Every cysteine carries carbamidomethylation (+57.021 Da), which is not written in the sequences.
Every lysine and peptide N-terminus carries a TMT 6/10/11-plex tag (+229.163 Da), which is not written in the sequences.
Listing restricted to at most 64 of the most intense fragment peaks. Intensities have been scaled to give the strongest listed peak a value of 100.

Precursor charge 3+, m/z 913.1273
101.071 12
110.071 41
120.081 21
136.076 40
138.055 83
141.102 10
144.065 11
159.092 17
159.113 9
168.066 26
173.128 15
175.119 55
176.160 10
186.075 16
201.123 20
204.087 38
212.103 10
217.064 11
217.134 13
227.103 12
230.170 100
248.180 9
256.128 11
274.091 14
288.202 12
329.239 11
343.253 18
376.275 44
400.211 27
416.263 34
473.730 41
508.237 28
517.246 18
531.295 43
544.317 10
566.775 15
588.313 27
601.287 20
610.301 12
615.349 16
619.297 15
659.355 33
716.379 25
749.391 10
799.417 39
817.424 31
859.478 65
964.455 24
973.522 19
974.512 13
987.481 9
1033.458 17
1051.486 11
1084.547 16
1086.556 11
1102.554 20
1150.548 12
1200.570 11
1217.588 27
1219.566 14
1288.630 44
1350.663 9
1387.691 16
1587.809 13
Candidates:
1. VSN[+0.9840]GAGTM[+15.9949]SVSLVADENPFAQGALR | 0.98
Modifications: deamidation on N3 and oxidation on M8; Mass error: +0.3 ppm; Bond coverage: 20 of 24; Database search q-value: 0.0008
Peak identities: 175.119 y(1) | 288.202 y(2) | 544.317 y(5) | 615.349 y(6) | 859.478 y(8) | 973.522 y(9) | 1102.554 y(10) | 1217.588 y(11) | 1288.630 y(12) | 1387.691 y(13) | 1587.809 y(15) | 329.239 b(1) | 416.263 b(2) | 531.295 b(3) | 588.313 b(4) | 659.355 b(5) | 716.379 b(6) | 817.424 b(7) | 964.455 b(8) | 1051.486 b(9) | 1150.548 b(10) | 1350.663 b(12) | 1084.547 y(10)-H2O | 1200.570 y(11)-NH3 | 799.417 b(7)-H2O | 1086.556 b(10)-CH4SO | 1219.566 b(11)-H2O | 173.128 internal SL-CO | 201.123 internal SL | 212.103 internal NP | 101.071 Q immonium | 120.081 F immonium | 230.170 cleaved tag

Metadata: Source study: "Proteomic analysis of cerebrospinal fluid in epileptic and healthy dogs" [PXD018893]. Organism of origin: Canis lupus familiaris. The sample: material: cerebrospinal fluid. Proteins were proteolysed with trypsin. Instrument for these spectra: Q Exactive Plus.